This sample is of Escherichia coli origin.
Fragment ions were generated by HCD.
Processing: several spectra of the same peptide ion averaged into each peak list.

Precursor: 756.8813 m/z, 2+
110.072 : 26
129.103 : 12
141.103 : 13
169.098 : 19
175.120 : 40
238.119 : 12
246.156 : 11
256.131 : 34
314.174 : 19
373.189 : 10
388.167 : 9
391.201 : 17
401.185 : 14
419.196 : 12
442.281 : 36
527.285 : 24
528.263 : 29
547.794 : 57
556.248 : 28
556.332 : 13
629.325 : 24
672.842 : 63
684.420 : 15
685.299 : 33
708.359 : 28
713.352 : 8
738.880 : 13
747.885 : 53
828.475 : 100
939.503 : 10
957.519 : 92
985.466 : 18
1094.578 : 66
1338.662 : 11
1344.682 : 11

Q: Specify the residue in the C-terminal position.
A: Arginine [R].

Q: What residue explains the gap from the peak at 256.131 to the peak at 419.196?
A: Subtraction gives 163.065, which matches the residue mass of tyrosine (Y) (163.063).

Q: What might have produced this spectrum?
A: PASYHEGSKNPVAR
Chance of being right: 0.99

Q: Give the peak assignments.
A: Imm-H = 110.072, a2 = 141.103, b2 = 169.098, y1 = 175.120, b3-18 = 238.119, y2 = 246.156, b3 = 256.131, internal-SYH = 388.167, a4 = 391.201, b4-18 = 401.185, b4 = 419.196, y4 = 442.281, y10^2 = 547.794, y11^2 = 629.325, y12^2 = 672.842, y6 = 684.420, b6 = 685.299, y13^2 = 708.359, prec-18^2 = 747.885, y8 = 828.475, y9-18 = 939.503, y9 = 957.519, y10 = 1094.578, b13 = 1338.662, y12 = 1344.682